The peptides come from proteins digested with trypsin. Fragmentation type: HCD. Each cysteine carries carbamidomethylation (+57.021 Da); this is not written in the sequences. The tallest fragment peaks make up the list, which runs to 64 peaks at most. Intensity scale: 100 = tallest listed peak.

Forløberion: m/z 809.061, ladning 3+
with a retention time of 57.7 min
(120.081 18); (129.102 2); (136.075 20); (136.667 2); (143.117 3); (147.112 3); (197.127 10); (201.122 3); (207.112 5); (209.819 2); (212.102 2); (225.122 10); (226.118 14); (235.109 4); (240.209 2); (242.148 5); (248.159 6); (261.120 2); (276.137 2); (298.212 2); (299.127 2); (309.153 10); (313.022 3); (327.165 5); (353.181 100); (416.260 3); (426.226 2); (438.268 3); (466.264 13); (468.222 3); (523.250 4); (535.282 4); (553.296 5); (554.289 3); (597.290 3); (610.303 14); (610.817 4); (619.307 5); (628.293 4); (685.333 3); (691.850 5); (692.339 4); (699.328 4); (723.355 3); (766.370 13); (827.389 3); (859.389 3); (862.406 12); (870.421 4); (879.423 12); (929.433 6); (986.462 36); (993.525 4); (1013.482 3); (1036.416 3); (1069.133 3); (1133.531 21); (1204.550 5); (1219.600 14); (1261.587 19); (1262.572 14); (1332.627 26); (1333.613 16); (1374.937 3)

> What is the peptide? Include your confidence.
  (pyro)-QLQLSDPQTVAGAFGYFQQDTK | 0.99

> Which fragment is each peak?
b3 = 353.181, y8 = 986.462, y12 = 1332.627, y9 = 1133.531, Y immonium = 136.075, y11 = 1261.587, F immonium = 120.081, internal PQ = 226.118, b4 = 466.264, y6 = 766.370, y16²⁺ = 879.423, a2 = 197.127, internal PQT-H2O = 309.153, b2 = 225.122, y2 = 248.159, y7 = 929.433, y5 = 619.307, internal LQ = 242.148, internal PQT = 327.165, b5 = 553.296, y10 = 1204.550, b2-H2O = 207.112, b5-H2O = 535.282, y16-H2O²⁺ = 870.421, y1 = 147.112, internal PQTVAG = 554.289, a4 = 438.268, internal LS = 201.122, y1-H2O = 129.102